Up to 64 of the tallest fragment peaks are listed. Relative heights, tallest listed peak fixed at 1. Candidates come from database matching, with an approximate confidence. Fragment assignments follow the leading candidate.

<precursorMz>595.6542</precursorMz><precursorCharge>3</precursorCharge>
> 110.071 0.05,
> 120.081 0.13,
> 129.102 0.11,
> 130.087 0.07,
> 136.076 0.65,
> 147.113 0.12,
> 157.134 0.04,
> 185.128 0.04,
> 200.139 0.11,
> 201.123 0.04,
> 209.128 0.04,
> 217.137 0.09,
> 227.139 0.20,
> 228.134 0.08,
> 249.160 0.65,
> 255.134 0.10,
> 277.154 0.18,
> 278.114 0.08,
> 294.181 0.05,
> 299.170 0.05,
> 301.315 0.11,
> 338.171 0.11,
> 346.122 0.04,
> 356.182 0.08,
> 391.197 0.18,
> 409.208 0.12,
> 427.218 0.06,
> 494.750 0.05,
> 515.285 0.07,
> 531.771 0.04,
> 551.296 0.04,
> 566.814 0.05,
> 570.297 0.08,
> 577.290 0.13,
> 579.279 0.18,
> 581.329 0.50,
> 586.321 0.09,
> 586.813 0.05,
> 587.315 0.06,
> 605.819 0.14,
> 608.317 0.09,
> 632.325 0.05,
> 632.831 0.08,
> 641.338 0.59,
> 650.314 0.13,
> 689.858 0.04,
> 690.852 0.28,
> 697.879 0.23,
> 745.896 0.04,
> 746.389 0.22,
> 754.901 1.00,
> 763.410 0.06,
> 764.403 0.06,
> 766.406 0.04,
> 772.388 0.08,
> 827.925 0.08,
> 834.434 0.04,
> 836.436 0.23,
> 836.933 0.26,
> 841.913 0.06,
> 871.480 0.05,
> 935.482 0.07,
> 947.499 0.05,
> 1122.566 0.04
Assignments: 147.113 -> y1+ +K; 294.181 -> y2+ +F; 409.208 -> y3+ +D; 570.297 -> y9++; 605.819 -> y10++ +A; 641.338 -> y11++ +A; 697.879 -> y12++ +I; 754.901 -> y13++ +N; 836.436 -> y14++ +Y; 277.154 -> b2+ +LY; 391.197 -> b3+ +N; 746.389 -> b13++; 129.102 -> y1-H2O+; 130.087 -> y1-NH3+; 1122.566 -> y9-NH3+; 632.831 -> y11-NH3++; 745.896 -> y13-H2O++; 827.925 -> y14-NH3++; 249.160 -> a2+; 157.134 -> int. IA-CO; 185.128 -> int. IA; 200.139 -> int. NI-CO; 228.134 -> int. NI; 278.114 -> int. YN; 299.170 -> int. NIA; 120.081 -> imm F; 136.076 -> imm Y; 836.933 -> y14++ isotope
Possible sequences:
- LYNIAAPSRSFRDFK (prob. 99%)
PTMs: none; Chemical formula: C82H125N23O22; Precursor error: +2.1 ppm; Share of listed intensity explained: 63%; Bonds covered: 9 of 14; Species: Mus musculus

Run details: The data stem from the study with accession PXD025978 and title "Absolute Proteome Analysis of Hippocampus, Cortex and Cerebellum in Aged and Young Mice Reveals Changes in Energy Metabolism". Material from Mus musculus was analysed. Conditions of this sample: strain: C57BL/10J; extract: SDS lysate, MED FASP LysC and trypsin digest. Protease: trypsin. The measurements used Q Exactive HF as the mass spectrometer and HCD for fragmentation.